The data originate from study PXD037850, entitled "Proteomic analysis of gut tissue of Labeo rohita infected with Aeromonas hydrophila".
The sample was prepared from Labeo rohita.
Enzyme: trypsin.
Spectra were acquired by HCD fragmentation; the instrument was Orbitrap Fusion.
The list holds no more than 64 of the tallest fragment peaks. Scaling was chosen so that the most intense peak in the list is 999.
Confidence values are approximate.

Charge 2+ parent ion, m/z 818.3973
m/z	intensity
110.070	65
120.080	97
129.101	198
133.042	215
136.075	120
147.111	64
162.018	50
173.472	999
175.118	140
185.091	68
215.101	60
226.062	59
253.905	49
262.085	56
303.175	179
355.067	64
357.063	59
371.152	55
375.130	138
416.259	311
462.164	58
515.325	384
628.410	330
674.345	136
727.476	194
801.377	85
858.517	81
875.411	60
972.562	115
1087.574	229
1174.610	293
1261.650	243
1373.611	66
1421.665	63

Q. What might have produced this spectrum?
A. VDC(cam)SSDNMVIVIQR (confidence 99%)

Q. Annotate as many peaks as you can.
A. 133.04 -> imm C(cam); 175.12 -> y1; 215.10 -> b2; 303.18 -> y2; 375.13 -> b3; 416.26 -> y3; 462.16 -> b4; 515.33 -> y4; 628.41 -> y5; 727.48 -> y6; 858.52 -> y7; 972.56 -> y8; 1087.57 -> y9; 1174.61 -> y10; 1261.65 -> y11; 1421.67 -> y12

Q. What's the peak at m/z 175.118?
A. You are looking at y1 at m/z 175.118, which corresponds to the last residue (R), charge 1+.

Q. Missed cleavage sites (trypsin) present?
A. The peptide contains none.